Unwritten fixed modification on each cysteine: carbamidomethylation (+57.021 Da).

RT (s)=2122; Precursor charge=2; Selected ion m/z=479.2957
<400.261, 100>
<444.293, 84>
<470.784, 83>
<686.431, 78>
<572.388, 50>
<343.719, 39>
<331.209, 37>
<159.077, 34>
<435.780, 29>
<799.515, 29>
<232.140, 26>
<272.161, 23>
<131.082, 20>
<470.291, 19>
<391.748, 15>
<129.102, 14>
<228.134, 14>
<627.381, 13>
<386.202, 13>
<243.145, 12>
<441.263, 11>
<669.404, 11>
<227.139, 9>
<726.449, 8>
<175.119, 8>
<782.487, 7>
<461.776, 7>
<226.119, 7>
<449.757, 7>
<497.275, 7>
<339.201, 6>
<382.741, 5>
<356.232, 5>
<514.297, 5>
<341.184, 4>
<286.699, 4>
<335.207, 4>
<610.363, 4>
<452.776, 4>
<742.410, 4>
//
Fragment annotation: [(175.119, "y1 +R"), (232.140, "y2 +G"), (331.209, "y3 +V"), (444.293, "y4 +L"), (572.388, "y5 +K"), (286.699, "y5^2+"), (686.431, "y6 +N"), (343.719, "y6^2+"), (799.515, "y7 +L"), (400.261, "y7^2+"), (435.780, "y8^2+ +A"), (159.077, "b2 +SA"), (272.161, "b3 +L"), (386.202, "b4 +N"), (514.297, "b5 +K"), (627.381, "b6 +L"), (726.449, "b7 +V"), (669.404, "y6-NH3"), (335.207, "y6-NH3^2+"), (782.487, "y7-NH3"), (391.748, "y7-NH3^2+"), (497.275, "b5-NH3"), (131.082, "a2"), (470.291, "precursor-H2O^2+"), (470.784, "precursor-NH3^2+"), (228.134, "int(LN)"), (243.145, "int(NK)"), (356.232, "int(LNK)")]
Candidate sequences:
#1 SALNKLVGR (0.99)
PTMs: none; Chemical formula: C41H76N14O12; Theoretical neutral mass: 956.5767 Da; Error: +0.1 ppm; Cleavages seen: 8 of 8; Observed mass: 956.577 Da

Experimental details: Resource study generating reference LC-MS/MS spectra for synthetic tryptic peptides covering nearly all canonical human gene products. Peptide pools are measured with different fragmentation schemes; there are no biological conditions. The sample: run type: standard. These are HCD spectra. Source: synthetic peptides.